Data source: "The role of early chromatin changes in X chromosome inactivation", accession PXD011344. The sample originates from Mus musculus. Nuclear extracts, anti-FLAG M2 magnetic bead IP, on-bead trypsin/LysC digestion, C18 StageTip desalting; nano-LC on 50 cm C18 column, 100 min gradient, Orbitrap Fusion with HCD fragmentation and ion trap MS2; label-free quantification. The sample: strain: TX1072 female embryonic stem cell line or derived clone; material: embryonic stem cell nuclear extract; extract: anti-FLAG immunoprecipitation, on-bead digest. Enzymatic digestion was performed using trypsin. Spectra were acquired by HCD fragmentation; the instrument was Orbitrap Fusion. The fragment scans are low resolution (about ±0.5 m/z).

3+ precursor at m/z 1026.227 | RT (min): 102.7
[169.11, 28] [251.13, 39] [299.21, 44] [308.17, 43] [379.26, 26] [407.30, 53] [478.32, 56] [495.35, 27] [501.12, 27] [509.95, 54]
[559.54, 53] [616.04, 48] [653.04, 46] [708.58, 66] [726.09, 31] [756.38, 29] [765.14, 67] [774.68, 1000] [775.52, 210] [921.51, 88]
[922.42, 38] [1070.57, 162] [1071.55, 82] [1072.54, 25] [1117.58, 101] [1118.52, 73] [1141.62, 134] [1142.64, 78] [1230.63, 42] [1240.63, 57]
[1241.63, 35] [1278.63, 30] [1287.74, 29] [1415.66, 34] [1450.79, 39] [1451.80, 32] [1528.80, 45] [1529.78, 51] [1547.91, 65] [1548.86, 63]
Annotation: y9 (1070.57) | y10 +A (1141.62) | y11 +V (1240.63) | y13 +PL (1450.79) | y13 2+ (726.09) | y14 +P (1547.91) | y14 2+ (774.68) | b2 +LH (251.13) | b9 (921.51) | b10 2+ +P (509.95) | b11 +V (1117.58) | b12 +L (1230.63) | b12 2+ (616.04) | b13 +G (1287.74) | b14 +Q (1415.66) | b14 2+ (708.58) | b15 +L (1528.80) | b15 2+ (765.14) | b9 isotope (922.42) | y9 isotope (1071.55) | b11 isotope (1118.52) | y10 isotope (1142.64) | y11 isotope (1241.63) | y13 isotope (1451.80) | y14 isotope (1548.86)
Best candidate: LHPAVQDGCPVLGQLPPLVAPSLLEQEVR with an M+1 precursor [90%]
Modified residues: none | Chemical formula: C138H227N37O40S | Share of listed intensity explained: 77% | Backbone bonds with an ion: 12 of 28 | Source protein: MISP family member 3 (Misp3, A0A087WQ89) | Location: 123-151 | Species: Mus musculus | Precursor neutral mass: 3075.659 Da (M+1 peak)